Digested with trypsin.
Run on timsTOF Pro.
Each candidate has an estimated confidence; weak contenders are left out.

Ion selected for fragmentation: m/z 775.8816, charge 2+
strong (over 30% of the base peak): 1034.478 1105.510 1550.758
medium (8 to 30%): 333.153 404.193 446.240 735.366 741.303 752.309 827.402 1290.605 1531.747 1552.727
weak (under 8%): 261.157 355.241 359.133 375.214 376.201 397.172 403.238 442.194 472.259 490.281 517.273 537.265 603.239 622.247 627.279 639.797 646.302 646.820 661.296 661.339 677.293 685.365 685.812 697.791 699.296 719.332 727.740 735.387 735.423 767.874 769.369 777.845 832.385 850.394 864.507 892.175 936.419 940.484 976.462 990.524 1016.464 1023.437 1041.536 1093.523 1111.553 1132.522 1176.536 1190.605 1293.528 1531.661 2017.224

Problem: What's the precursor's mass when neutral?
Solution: 1549.749 Da, where the mass equals 2 times (m/z − 1.00728).

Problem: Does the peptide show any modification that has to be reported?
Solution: No modifications to list.

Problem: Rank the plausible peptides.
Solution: IFNAAPSDPTQDFK
Chance of being right: 0.99
Close rivals: none in contention

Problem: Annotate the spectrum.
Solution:
b2	261.157
internal-FNA	333.153
internal-PSDP	397.172
internal-FNAA	404.193
internal-DPTQ	442.194
b4	446.240
b5	517.273
y4	537.265
y13^2+	719.332
y6	735.366
y7-18	832.385
y7	850.394
y9-18	1016.464
y9	1034.478
y10	1105.510
y11	1176.536
y12	1290.605